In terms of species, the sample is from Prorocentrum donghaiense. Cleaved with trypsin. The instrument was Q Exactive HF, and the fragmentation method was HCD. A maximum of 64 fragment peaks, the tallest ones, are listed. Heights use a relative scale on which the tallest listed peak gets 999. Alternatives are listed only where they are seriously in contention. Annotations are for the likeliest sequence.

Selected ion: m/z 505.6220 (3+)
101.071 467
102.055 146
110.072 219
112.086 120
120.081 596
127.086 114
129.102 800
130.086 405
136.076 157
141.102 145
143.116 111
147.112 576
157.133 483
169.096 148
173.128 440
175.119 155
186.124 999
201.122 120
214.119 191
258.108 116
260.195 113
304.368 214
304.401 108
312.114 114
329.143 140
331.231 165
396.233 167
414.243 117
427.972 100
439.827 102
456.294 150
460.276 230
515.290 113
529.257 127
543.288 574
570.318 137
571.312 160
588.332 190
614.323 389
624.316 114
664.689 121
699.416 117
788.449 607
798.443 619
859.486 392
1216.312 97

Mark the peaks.
y1 +K	147.11
y2 +L	260.20
y3 +A	331.23
y4 +E	460.28
y5 +Q	588.33
y7 +SL	788.45
y8 +A	859.49
b3 +RKE	414.24
b4 +E	543.29
y1-H2O	129.10
y1-NH3	130.09
y5-H2O	570.32
y5-NH3	571.31
b3-H2O	396.23
a4	515.29
internal-QEA	329.14
imm(Q)	101.07
imm(E)	102.06
imm(R-NH3)	112.09

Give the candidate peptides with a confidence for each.
RKEEIASLQEALK
Match probability: 99%

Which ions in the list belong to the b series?
b3 and b4.

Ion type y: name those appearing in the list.
y1, y2, y3, y4, y5, y7 and y8.